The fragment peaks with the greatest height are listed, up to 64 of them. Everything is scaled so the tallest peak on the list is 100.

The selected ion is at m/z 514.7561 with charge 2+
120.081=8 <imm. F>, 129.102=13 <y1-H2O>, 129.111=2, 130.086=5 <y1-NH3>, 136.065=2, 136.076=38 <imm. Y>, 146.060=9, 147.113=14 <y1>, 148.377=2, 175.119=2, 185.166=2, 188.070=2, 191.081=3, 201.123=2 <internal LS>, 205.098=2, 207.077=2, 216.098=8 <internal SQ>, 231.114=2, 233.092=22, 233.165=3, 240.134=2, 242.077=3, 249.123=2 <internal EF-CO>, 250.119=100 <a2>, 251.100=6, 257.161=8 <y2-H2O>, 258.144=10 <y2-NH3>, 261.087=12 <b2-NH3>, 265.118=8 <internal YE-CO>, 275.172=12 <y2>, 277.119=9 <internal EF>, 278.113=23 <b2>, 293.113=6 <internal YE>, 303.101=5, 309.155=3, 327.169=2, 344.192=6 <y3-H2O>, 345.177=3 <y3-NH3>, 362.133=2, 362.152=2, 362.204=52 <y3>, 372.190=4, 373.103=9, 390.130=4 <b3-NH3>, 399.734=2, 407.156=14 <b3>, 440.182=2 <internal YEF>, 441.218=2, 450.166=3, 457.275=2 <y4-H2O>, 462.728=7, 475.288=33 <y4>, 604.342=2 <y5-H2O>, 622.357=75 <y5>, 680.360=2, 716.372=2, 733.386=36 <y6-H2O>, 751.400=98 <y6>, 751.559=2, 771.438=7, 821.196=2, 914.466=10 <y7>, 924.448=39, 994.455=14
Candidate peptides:
- NYEFLSQK: secure, 99%
Modifications: none; Theoretical neutral mass: 1027.4975 Da; Matched intensity: 78%; Bonds covered: 7 of 7; Stretches of unproven order: none

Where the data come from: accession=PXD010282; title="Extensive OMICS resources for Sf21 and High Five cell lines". Species in the dataset: Spodoptera frugiperda and Trichoplusia ni. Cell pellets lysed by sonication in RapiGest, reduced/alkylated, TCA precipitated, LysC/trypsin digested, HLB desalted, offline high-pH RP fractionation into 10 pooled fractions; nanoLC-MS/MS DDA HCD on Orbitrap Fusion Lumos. Conditions of this sample: strain: High Five; material: cells; extract: tryptic peptides, high pH reversed-phase prefractionated; method: MaxQuant Andromeda peak list, HCD FTMS. The peptides result from digestion with trypsin. Processing: isotope clusters collapsed and converted to charge 1; other peaks left as measured.